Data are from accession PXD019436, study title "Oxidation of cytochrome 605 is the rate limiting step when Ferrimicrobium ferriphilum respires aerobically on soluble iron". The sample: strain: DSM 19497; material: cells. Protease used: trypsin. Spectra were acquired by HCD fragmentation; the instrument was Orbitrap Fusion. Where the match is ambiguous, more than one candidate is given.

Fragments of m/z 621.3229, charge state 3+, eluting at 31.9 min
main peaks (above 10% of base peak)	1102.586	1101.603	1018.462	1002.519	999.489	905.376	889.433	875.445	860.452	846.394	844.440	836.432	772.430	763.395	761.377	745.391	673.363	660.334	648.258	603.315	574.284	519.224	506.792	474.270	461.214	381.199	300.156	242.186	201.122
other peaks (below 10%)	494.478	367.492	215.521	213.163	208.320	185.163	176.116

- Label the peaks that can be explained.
  474.270 -> y4, 603.315 -> y5, 660.334 -> y6, 761.377 -> y7, 381.199 -> y7++, 860.452 -> y8, 1102.586 -> y10, 242.186 -> b2, 889.433 -> b7, 1002.519 -> b8, 1101.603 -> b9, 844.440 -> b15++, 213.163 -> int IV, 300.156 -> int AEV, 648.258 -> int PEYEE

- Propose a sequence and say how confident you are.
  LKPEYEEIVTGEAEVR
Confidence: very strong
Competing matches: nothing close

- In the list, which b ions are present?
  b2, b7, b8, b9 and b15.

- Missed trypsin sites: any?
  Zero missed sites.

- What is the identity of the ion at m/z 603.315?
  The ion y5 accounts for m/z 603.315: the last 5 residues (EAEVR), charge 1+.